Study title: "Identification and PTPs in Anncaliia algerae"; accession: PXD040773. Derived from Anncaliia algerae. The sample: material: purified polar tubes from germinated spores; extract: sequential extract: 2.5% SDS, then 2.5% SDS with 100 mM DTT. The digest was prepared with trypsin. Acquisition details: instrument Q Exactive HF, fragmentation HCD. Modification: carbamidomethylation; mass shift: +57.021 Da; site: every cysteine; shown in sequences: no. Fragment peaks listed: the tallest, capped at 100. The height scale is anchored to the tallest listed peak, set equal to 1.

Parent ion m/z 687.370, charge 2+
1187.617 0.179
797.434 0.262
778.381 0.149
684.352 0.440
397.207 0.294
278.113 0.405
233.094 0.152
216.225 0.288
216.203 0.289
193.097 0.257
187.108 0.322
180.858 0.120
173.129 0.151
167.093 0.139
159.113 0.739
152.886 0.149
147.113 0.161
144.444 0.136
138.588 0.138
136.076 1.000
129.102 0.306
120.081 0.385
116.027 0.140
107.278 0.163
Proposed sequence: SVYNLISSIYSK, 90%
Chemical formula: C63H100N14O20
Theoretical neutral mass: 1372.7238 Da
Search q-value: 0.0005
Identified fragments:
129.102 y1-H2O
136.076 Y immonium
147.113 y1
159.113 a2
187.108 b2
278.113 int. YN
397.207 y3
684.352 y6
797.434 y7
1187.617 y10